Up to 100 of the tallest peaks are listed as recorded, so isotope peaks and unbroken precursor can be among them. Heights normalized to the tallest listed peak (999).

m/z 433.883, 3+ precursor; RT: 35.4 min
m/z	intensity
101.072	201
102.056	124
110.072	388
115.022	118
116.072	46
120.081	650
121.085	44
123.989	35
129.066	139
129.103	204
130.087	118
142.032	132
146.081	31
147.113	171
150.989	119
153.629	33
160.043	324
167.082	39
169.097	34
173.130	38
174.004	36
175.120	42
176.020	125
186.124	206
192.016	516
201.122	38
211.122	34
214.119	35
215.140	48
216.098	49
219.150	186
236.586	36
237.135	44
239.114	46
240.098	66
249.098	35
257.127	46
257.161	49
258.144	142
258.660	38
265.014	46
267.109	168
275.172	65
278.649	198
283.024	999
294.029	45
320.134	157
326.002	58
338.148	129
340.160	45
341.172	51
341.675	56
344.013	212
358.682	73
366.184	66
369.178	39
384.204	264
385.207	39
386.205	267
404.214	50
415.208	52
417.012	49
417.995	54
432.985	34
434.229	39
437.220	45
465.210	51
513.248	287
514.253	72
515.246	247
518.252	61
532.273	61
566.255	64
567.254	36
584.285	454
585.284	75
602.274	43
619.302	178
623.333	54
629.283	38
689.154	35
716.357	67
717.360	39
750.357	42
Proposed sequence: FVHEAPSQEQK
Posterior probability: 0.99
Alternative assignments: none
Mods: none; Calculated monoisotopic mass: 1298.6255 Da; Share of listed intensity explained: 54%; Bond coverage: 8 of 10; Source protein: PR domain zinc finger protein 5 (PRDM5, Q9NQX1); Protein's organism: Homo sapiens; Measured neutral mass: 1298.627 Da
Fragment ions: 101.072 is imm. Q, 102.056 is imm. E, 110.072 is imm. H, 120.081 is imm. F, 121.085 is imm. F M+1, 129.103 is y1-H2O, 130.087 is y1-NH3, 147.113 is y1, 169.097 is int. AP, 216.098 is int. SQ, 219.150 is a2, 237.135 is int. VH, 239.114 is int. HE-CO, 249.098 is int. HE-H2O, 257.127 is b4²⁺, 257.161 is y2-H2O, 258.144 is y2-NH3, 267.109 is int. HE, 275.172 is y2, 320.134 is int. HEA-H2O, 338.148 is int. HEA, 341.172 is b6²⁺, 358.682 is y6²⁺, 384.204 is b3, 385.207 is b3 M+1, 386.205 is y3-H2O, 404.214 is y3, 513.248 is b4, 514.253 is b4 M+1, 515.246 is y4-NH3, 518.252 is y9-H2O²⁺, 532.273 is y4, 584.285 is b5, 585.284 is b5 M+1, 602.274 is y5-NH3, 619.302 is y5, 716.357 is y6, 717.360 is y6 M+1, 750.357 is b7-H2O

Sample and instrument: The biological source of the sample is Homo sapiens. Protein cleavage by trypsin. Spectra were acquired by HCD fragmentation.